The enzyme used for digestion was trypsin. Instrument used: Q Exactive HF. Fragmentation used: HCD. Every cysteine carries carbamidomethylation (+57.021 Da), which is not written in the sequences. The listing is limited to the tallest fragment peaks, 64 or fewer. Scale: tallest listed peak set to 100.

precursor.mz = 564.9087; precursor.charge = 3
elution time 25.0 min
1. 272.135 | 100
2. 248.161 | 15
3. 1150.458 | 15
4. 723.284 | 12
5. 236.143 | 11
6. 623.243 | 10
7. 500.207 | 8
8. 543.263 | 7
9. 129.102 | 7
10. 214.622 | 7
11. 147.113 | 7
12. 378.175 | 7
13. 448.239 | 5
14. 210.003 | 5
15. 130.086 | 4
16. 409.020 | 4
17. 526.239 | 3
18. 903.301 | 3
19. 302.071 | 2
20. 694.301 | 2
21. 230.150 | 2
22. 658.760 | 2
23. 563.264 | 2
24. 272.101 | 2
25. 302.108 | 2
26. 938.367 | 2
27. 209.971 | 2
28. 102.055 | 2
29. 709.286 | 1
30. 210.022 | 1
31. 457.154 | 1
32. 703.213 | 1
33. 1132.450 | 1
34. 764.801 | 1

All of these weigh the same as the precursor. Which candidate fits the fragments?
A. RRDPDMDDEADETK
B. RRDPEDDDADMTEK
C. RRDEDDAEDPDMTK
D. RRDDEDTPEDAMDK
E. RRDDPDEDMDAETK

E. Count the b and y ions that match: 6 for A, 6 for B, 4 for C, 5 for D and 15 for E.

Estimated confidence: 99%
Ion assignments:
ion	m/z
y1	147.11
y2	248.16
y4	448.24
y5	563.26
y6	694.30
y8	938.37
y10	1150.46
b3²⁺	214.62
b4	543.26
b4²⁺	272.14
b6²⁺	378.18
b8²⁺	500.21
b10²⁺	623.24
b11²⁺	658.76
b12²⁺	723.28
y1-H2O	129.10
y1-NH3	130.09
y2-H2O	230.15
y10-H2O	1132.45
b4-NH3	526.24
b13-H2O²⁺	764.80
internal DPDE	457.15
Imm-E	102.06